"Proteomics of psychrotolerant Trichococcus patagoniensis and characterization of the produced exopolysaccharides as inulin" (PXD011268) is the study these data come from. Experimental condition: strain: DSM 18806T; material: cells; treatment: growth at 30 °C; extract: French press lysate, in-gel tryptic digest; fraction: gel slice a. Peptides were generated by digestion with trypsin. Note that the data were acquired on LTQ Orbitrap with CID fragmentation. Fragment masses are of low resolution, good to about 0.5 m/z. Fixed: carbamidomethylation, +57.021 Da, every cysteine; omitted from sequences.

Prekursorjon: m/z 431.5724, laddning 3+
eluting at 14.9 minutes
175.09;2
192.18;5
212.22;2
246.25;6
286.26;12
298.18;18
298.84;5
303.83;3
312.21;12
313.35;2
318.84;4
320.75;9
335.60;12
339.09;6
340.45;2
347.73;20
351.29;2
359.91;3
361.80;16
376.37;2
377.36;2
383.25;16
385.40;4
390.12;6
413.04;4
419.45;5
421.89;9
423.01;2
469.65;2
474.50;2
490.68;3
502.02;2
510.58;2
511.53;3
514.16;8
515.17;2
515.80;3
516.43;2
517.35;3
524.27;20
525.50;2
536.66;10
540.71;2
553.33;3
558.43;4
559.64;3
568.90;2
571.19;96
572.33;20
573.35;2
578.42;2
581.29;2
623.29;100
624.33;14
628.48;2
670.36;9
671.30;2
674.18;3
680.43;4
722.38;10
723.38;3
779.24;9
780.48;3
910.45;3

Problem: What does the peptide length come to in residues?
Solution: Residues: 12.

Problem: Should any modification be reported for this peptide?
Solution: No reportable modification.

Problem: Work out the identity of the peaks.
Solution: 175.09 = y1 +R | 246.25 = y2 +A | 383.25 = y3 +H | 514.16 = y4 +M | 571.19 = y5 +G | 286.26 = y5++ | 670.36 = y6 +V | 335.60 = y6++ | 385.40 = y7++ +V | 490.68 = y9++ +PN | 568.90 = y10++ +R | 623.29 = b6 | 312.21 = b6++ | 722.38 = b7 +V | 361.80 = b7++ | 779.24 = b8 +G | 910.45 = b9 +M | 524.27 = b5 or b10++ | 515.17 = y4 isotope | 572.33 = y5 isotope | 624.33 = b6 isotope | 671.30 = y6 isotope | 723.38 = b7 isotope

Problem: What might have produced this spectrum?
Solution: {"GVRPNVVGMHAR": 0.99}

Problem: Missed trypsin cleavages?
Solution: Zero missed sites.

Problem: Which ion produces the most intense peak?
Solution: The peak at m/z 623.29 is b6: the first 6 residues (GVRPNV), charge 1+.

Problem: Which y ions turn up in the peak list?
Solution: y1, y2, y3, y4, y5, y6, y7, y9 and y10.